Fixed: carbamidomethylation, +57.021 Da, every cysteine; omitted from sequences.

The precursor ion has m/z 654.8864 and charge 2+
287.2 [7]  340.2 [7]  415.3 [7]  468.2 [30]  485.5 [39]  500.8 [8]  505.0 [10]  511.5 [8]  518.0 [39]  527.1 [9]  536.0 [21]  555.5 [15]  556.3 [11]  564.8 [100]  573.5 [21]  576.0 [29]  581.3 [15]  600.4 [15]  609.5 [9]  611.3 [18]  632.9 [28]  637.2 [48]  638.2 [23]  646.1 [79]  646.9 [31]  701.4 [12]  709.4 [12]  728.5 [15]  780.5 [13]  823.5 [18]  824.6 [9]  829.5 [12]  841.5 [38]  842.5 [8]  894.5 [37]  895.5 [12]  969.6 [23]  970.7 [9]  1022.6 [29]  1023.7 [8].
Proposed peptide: TGKKNAKIKTGY - 99%
Modifications: none
Formula: C58H101N17O17
Calculated monoisotopic mass: 1307.7561 Da
Error: +1.6 ppm
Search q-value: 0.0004
Precursor neutral mass: 1307.758 Da
Cleavage: one end was not made by the enzyme
Stretches of unproven order: T1-G2, G11-Y12
Fragment ions:
m/z 340.2: y3
m/z 468.2: y4
m/z 581.3: y5
m/z 709.4: y6
m/z 780.5: y7
m/z 894.5: y8
m/z 1022.6: y9
m/z 576.0: y10^2
m/z 287.2: b3
m/z 415.3: b4
m/z 600.4: b6
m/z 728.5: b7
m/z 841.5: b8
m/z 969.6: b9
m/z 485.5: b9^2
m/z 536.0: b10^2
m/z 823.5: b8-18
m/z 646.1: prec-18^2
m/z 824.6: b8-18 iso1
m/z 842.5: b8 iso1
m/z 895.5: y8 iso1
m/z 970.7: b9 iso1
m/z 1023.7: y9 iso1

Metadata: Source species: Homo sapiens. Sample details: method: Orbitrap Fusion Lumos, chymotrypsin digest, CID. The digest was prepared with chymotrypsin. Ions fragmented via CID. The fragment scans are low resolution (about ±0.5 m/z).